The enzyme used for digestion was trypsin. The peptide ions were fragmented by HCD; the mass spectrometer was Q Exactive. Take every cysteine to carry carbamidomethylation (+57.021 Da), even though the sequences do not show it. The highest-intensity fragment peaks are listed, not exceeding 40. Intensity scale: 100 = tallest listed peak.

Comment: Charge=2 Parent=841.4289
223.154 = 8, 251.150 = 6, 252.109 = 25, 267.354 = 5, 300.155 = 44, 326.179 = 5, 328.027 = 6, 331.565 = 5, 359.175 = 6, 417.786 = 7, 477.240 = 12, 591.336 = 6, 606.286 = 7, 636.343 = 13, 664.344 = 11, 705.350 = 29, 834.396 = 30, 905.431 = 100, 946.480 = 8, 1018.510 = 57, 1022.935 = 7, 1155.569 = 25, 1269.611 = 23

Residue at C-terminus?
That is arginine (R).

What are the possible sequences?
ADLLNHLAEVETNSR
Match confidence: near certain, 99%

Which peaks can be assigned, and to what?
{"int. HL-CO": 223.15, "int. HL": 251.15, "int. NH": 252.11, "b(3)": 300.16, "y(4)": 477.24, "y(5)": 606.29, "a(6)": 636.34, "b(6)": 664.34, "y(6)": 705.35, "y(7)": 834.40, "y(8)": 905.43, "y(9)": 1018.51, "y(10)": 1155.57, "y(11)": 1269.61}

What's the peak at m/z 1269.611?
Peak at m/z 1269.611, assigned y(11): the last 11 residues (NHLAEVETNSR), charge 1+.

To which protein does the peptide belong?
Uncharacterized protein (LMXM_24_0160, E9AWK5), residues 19 to 33.

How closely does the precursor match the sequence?
Using the theoretical m/z of 841.4288, one obtains an error of +0.1 ppm.

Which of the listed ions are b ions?
b3 and b6.